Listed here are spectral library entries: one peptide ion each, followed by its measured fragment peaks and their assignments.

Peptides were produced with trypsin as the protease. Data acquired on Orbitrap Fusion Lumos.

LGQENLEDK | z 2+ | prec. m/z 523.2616
m=1028.497 h=9; m=932.430 h=100 y8; m=915.404 h=23 y8-NH3; m=914.423 h=3 y8-H2O; m=898.382 h=2;
m=897.393 h=6; m=875.409 h=19 y7; m=858.384 h=16 y7-NH3; m=857.399 h=24 y7-H2O; m=819.380 h=7;
m=786.338 h=2; m=758.434 h=6; m=747.351 h=35 y6; m=729.337 h=13 y6-H2O; m=711.297 h=5;
m=645.349 h=4; m=618.308 h=23 y5; m=601.271 h=4; m=596.270 h=2; m=546.273 h=4;
m=542.256 h=4 b5; m=525.229 h=4 b5-NH3; m=514.257 h=2 precursor-H2O^2; m=508.209 h=2; m=506.239 h=2;
m=504.263 h=12 y4; m=497.234 h=2; m=468.206 h=2; m=440.214 h=3; m=428.217 h=2 b4;
m=423.189 h=2; m=402.183 h=2; m=391.182 h=15 y3; m=373.171 h=13 y3-H2O; m=361.183 h=2;
m=357.174 h=2 internal-ENL; m=355.124 h=6; m=339.166 h=2 internal-ENL-H2O; m=337.112 h=2; m=315.131 h=2 internal-GQE;
m=299.171 h=6 b3; m=298.103 h=2; m=289.095 h=3; m=262.139 h=25 y2; m=258.109 h=3 internal-QE;
m=244.130 h=3 y2-H2O; m=244.093 h=3 internal-EN; m=241.082 h=4; m=228.135 h=3 internal-NL; m=200.139 h=4 internal-NL-CO;
m=188.139 h=4; m=186.087 h=6 internal-GQ; m=183.113 h=2; m=178.065 h=3; m=175.119 h=3;
m=171.113 h=14 b2; m=169.061 h=3; m=147.113 h=9 y1; m=143.118 h=9 a2; m=133.044 h=2;
m=130.086 h=3 y1-NH3; m=129.102 h=8 y1-H2O; m=110.071 h=2; m=101.071 h=14 immonium Q
How sure: 99%

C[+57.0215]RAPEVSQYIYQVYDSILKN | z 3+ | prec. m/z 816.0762
m=1603.757 h=8; m=1367.621 h=7 b11; m=1242.629 h=14 y10; m=1204.576 h=28 b10; m=1177.592 h=10;
m=1176.574 h=15 a10; m=1091.494 h=100 b9; m=1079.578 h=12 y9; m=1063.503 h=33 a9; m=957.438 h=16;
m=951.525 h=15 y8; m=928.426 h=78 b8; m=900.429 h=11 a8; m=852.447 h=25 y7; m=800.365 h=8 b7;
m=782.359 h=13 b7-H2O; m=729.355 h=9; m=713.340 h=28 b6; m=689.382 h=6 y6; m=688.345 h=8;
m=687.372 h=8; m=669.295 h=7; m=637.143 h=7; m=614.272 h=39 b5; m=603.296 h=9;
m=602.787 h=11 b10^2; m=580.690 h=7; m=574.358 h=10 y5; m=573.262 h=10; m=545.310 h=29;
m=464.716 h=8 b8^2; m=461.207 h=9; m=456.207 h=8 b8-NH3^2; m=455.717 h=14 b8-H2O^2; m=444.219 h=37;
m=394.144 h=10; m=374.240 h=9 y3; m=352.166 h=7; m=347.171 h=6; m=320.124 h=13;
m=292.128 h=35 internal-QY; m=277.154 h=9 internal-YI; m=263.105 h=7; m=261.155 h=34 y2; m=251.122 h=33;
m=249.159 h=9 internal-YI-CO; m=242.187 h=19 internal-LK; m=241.080 h=9; m=240.326 h=6; m=235.107 h=12;
m=216.098 h=12 internal-SQ; m=214.080 h=6; m=205.095 h=6; m=203.117 h=36; m=201.088 h=7;
m=181.097 h=11; m=178.189 h=15; m=175.119 h=11; m=136.114 h=5; m=136.076 h=83 immonium Y;
m=129.102 h=50; m=120.081 h=45; m=120.073 h=5; m=101.071 h=10 immonium Q
How sure: 99%

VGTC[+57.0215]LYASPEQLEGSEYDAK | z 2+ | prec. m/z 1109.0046
m=1687.729 h=16; m=1524.704 h=19; m=1523.668 h=22 y14; m=1452.649 h=63 y13; m=1365.620 h=100 y12;
m=1348.604 h=15 y12-NH3; m=1148.461 h=19; m=1011.471 h=56 y9; m=916.924 h=12; m=898.381 h=47 y8;
m=769.339 h=99 y7; m=712.307 h=16 y6; m=676.304 h=11 b6-H2O; m=648.293 h=10; m=641.110 h=9;
m=625.283 h=26 y5; m=597.289 h=17 internal-PEQLE; m=555.276 h=10; m=513.243 h=12 b5-H2O; m=508.224 h=12 internal-C[+57.0215]LYA;
m=503.261 h=16; m=496.240 h=19 y4; m=468.241 h=18; m=442.176 h=11; m=437.188 h=19 internal-C[+57.0215]LY;
m=432.190 h=18 internal-GTC[+57.0215]L; m=418.177 h=15 b4; m=372.173 h=9; m=355.160 h=44 internal-PEQ; m=341.180 h=24;
m=333.176 h=13 y3; m=319.106 h=26 internal-GTC[+57.0215]; m=309.155 h=13; m=301.096 h=22 internal-GTC[+57.0215]-H2O; m=286.573 h=8;
m=274.121 h=32 internal-C[+57.0215]L; m=262.086 h=10 internal-TC[+57.0215]; m=258.146 h=12 b3; m=246.127 h=31 internal-C[+57.0215]L-CO; m=240.134 h=9 b3-H2O;
m=227.102 h=12 internal-PE; m=218.149 h=29 y2; m=210.087 h=15; m=157.097 h=12 b2; m=153.076 h=7;
m=147.113 h=10 y1; m=140.014 h=8; m=136.075 h=20 immonium Y; m=133.043 h=30 immonium C(cam); m=129.102 h=9 a2;
m=119.082 h=7
How sure: 99%